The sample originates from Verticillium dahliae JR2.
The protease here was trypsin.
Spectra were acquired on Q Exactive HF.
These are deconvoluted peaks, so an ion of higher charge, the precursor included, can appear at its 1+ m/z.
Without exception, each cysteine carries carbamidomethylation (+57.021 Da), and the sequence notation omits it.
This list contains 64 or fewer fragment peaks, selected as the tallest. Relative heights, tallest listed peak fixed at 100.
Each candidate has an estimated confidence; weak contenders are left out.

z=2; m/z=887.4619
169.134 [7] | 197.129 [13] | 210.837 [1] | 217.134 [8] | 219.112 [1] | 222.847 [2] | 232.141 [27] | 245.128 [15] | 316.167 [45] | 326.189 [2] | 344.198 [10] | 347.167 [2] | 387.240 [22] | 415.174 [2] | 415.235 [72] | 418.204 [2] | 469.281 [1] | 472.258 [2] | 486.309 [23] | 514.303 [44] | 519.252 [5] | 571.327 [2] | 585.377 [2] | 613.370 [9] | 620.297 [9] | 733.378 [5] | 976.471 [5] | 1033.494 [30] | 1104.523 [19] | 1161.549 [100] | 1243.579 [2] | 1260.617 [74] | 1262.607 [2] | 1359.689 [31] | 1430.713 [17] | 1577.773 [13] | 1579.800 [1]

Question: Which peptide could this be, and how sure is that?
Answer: VPFAVVGAGNEITTADGR
P(correct): 0.99
Next best: none found

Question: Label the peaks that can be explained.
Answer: [(1161.549, "y12"), (1260.617, "y13"), (415.235, "b4"), (316.167, "internal-PFA"), (514.303, "b5"), (1359.689, "y14"), (1033.494, "y10"), (232.141, "y2"), (486.309, "a5"), (387.240, "a4"), (1104.523, "y11"), (1430.713, "y15"), (245.128, "internal-PF"), (1577.773, "y16"), (197.129, "b2"), (344.198, "b3"), (613.370, "b6"), (620.297, "y6"), (217.134, "internal-PF-CO"), (169.134, "a2"), (976.471, "y9"), (733.378, "y7"), (519.252, "y5"), (571.327, "internal-PFAVVG"), (585.377, "a6"), (347.167, "y3"), (418.204, "y4"), (326.189, "b3-H2O"), (1243.579, "y13-NH3"), (219.112, "internal-FA")]

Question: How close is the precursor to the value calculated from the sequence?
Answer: Theoretical m/z 887.4601; mass error +2.0 ppm.

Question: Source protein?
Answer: Septin-type G domain-containing protein (VDGE_00736, A0A444RNI0), residues 739 to 756; the same sequence is also encoded elsewhere (other genes: 1).

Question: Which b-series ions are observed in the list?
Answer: b2, b3, b4, b5 and b6.

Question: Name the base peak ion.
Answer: Peak at m/z 1161.549, assigned y12: the last 12 residues (GAGNEITTADGR), charge 1+.